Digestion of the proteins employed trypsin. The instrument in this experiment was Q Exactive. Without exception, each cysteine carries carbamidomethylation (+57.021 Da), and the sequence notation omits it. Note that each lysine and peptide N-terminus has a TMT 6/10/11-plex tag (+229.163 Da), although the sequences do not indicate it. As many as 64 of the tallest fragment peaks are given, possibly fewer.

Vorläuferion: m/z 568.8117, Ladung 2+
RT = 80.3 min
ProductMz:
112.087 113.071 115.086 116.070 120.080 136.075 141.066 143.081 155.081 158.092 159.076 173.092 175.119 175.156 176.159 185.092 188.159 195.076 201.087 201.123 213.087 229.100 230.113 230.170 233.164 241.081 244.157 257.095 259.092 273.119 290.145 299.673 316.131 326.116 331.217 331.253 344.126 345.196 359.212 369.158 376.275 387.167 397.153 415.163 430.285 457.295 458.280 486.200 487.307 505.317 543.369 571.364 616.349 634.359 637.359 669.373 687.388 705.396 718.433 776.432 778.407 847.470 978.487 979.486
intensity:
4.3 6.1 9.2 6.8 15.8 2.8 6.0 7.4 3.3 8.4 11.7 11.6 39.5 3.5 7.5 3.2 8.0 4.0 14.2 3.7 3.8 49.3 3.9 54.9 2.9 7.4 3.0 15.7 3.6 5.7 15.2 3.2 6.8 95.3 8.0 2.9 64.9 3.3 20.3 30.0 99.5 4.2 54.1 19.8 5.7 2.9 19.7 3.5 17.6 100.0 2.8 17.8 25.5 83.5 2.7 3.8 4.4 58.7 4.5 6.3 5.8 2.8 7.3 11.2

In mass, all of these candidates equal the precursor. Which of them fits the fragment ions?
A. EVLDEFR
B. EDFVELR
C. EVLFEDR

C
The matched b and y ions number 5 for A, 3 for B and 8 for C.

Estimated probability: 99%
Matched peaks: 112.087 is imm. R-NH3, 120.080 is imm. F, 158.092 is y1-NH3, 175.119 is y1, 230.170 is tag ion, 273.119 is y2-NH3, 290.145 is y2, 331.217 is a1, 359.212 is b1, 430.285 is a2, 458.280 is b2, 543.369 is a3, 571.364 is b3, 718.433 is b4, 778.407 is y6, 847.470 is b5